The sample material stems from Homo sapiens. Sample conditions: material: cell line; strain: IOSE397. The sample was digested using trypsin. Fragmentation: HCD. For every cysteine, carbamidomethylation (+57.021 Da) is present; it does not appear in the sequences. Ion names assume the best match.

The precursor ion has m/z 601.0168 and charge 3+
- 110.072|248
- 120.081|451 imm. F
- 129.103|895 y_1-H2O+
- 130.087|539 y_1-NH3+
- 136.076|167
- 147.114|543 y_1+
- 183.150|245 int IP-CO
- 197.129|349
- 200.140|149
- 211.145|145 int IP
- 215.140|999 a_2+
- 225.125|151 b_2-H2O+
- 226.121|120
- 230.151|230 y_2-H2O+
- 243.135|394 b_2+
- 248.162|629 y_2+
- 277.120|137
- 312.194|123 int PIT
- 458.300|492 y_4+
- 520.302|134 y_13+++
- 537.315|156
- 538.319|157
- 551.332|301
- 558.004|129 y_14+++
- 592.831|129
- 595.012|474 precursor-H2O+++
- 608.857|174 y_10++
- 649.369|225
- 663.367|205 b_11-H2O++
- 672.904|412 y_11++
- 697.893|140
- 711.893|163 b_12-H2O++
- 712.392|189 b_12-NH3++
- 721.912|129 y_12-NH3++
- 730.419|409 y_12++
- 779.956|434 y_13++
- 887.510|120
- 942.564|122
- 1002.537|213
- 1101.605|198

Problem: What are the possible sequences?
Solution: ELVDKNIDRFIPITK 99%